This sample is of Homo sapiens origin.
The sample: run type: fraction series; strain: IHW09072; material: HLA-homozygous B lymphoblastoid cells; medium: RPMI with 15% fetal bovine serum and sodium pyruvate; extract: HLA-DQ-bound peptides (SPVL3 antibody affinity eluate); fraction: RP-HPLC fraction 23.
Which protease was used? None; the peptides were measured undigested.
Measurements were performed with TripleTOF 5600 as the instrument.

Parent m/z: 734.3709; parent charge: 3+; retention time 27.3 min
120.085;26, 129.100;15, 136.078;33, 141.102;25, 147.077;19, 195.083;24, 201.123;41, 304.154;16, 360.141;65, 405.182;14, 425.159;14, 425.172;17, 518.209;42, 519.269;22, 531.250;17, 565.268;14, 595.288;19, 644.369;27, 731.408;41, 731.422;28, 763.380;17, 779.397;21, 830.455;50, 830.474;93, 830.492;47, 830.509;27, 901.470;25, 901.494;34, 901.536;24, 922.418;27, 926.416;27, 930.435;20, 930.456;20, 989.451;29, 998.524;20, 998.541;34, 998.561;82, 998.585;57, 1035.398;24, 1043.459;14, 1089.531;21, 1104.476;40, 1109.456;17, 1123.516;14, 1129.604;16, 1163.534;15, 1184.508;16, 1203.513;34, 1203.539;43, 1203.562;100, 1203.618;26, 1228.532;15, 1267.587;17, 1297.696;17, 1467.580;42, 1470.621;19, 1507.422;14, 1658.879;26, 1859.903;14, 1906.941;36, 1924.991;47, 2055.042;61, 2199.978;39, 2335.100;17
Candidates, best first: {"VDGDVVHGFYNPAVSRIVEAG": "90%"}
Formula: C98H149N27O31
Cleavages seen: 6 of 20
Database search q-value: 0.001
Order not shown by the fragments: V1-N11, R16-E19, A20-G21
Explained peaks:
147.077,y2 +AG
644.369,y6
731.408,y7 +S
830.474,y8 +V
901.494,y9 +A
998.561,y10 +P
1203.539,b11
2055.042,b19
136.078,imm Y